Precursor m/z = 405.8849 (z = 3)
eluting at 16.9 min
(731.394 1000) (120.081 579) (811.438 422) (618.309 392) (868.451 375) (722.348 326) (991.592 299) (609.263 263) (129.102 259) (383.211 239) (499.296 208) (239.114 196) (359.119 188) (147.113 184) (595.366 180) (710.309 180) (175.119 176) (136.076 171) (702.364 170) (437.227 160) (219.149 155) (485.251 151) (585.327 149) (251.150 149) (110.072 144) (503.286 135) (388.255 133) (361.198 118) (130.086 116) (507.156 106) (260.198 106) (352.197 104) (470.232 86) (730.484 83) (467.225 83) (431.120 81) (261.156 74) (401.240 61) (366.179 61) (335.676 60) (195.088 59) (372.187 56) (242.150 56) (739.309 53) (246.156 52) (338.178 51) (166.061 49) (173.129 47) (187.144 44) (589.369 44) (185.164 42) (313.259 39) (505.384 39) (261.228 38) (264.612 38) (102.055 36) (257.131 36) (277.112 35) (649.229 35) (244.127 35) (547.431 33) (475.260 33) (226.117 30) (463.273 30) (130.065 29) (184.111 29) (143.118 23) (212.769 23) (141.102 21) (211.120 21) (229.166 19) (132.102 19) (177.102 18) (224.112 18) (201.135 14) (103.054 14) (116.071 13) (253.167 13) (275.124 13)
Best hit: FVTHIDDGAIK
Assignment confidence: very strong
Mods: none
Molecular formula: C55H86N14O17
Monoisotopic mass: 1214.6295 Da
Explained intensity: 45%
Bonds covered: 7 of 10
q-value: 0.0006
Organism: Chlamydomonas reinhardtii
Residues the ladder does not order: F1-T3, G8-A9
Ion assignments:
imm(H) 110.072
imm(F) 120.081
y1-H2O 129.102
y1-NH3 130.086
y1 147.113
a2 219.149
internal-GAI 242.150
y2 260.198
internal-THI 352.197
internal-DDGA 359.119
internal-HID 366.179
y4 388.255
internal-THID 467.225
b4 485.251
y5 503.286
y6 618.309
y7 731.394
y8 868.451

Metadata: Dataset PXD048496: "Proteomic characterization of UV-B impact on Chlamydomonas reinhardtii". The sample was obtained from Chlamydomonas reinhardtii. Sample details: material: cells, membrane-enriched pellet; treatment: UV-B; time: 16 h; medium: High Salt Medium. Enzyme used for proteolysis: trypsin. Recorded on Q Exactive HF.